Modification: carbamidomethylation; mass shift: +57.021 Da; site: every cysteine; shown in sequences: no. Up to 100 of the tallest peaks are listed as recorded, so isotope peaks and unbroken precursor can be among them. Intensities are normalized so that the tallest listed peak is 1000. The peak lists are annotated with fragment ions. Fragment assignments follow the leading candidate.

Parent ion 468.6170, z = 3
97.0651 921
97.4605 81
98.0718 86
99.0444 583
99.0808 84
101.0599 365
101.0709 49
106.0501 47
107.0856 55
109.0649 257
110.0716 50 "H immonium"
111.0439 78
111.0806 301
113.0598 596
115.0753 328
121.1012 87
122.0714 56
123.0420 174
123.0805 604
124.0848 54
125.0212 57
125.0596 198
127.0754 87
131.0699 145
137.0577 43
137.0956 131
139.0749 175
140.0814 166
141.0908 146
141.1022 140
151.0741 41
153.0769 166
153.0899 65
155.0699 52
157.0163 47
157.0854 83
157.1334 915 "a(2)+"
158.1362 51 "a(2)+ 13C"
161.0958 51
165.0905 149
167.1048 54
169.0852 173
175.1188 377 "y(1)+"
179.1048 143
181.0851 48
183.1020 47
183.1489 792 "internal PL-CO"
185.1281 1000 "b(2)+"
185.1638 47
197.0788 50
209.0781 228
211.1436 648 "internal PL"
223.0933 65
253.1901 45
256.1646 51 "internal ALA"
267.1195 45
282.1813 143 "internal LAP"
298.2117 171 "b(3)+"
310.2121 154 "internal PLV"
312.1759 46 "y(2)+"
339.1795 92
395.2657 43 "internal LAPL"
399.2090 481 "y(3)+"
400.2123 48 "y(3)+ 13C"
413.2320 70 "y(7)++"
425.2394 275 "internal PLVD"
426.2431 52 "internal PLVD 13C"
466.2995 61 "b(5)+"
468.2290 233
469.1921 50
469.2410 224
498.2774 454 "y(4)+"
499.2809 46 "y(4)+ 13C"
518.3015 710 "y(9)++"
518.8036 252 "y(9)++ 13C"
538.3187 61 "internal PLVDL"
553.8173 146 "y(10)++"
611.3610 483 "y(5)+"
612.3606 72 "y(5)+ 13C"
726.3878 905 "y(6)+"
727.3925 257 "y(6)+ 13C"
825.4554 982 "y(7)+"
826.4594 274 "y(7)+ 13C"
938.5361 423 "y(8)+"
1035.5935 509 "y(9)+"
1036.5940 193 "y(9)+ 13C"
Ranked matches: {"IALAPLVDLVSHR": 0.99}
PTMs: none | Chemical formula: C64H110N18O17 | Calculated monoisotopic mass: 1402.8296 Da | Bond coverage: 11 of 12 | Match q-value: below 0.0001 | Protein match: Rubisco LSMT substrate-binding domain-containing protein (CHLRE_16g661350v5, A0A2K3CTJ0) | Protein's organism: Chlamydomonas reinhardtii | Precursor neutral mass: 1402.829 Da | Order not fixed by the main ion series: I1-A2

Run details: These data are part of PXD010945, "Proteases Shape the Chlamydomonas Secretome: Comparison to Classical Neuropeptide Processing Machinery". Taxon: Chlamydomonas reinhardtii. The sample: material: soluble secretome of mating gametes; extract: SDS-PAGE gel slice, tryptic digest. The digesting enzyme was trypsin. Data were collected on Orbitrap Fusion.